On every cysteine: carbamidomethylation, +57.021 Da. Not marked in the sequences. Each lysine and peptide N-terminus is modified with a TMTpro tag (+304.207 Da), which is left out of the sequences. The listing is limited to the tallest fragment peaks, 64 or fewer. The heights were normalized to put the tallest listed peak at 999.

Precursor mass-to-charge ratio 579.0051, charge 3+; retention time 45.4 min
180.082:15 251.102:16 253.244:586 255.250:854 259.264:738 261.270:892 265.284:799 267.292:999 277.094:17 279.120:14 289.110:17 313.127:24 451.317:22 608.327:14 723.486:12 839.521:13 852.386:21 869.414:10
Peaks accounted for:
* 451.317 = y1
* 608.327 = b3
* 852.386 = b5
Hits: {"SSEEDKK": "probable, 90%"}
PTMs: only the fixed ones; Theoretical neutral mass: 1733.9981 Da; Mass error: -2.7 ppm; Backbone bonds with an ion: 3 of 6; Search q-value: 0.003

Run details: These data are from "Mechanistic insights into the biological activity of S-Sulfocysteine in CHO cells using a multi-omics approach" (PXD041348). The sample originates from Cricetulus griseus. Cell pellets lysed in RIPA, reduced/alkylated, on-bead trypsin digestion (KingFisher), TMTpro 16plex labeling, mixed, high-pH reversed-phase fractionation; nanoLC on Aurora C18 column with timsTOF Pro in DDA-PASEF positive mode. Sample conditions: run type: fraction series; strain: CHO-K1 GS; material: cells; extract: tryptic peptides, high pH reversed-phase fraction; fraction: fraction 2. The protein sample was treated with trypsin for digestion. The data come from timsTOF Pro.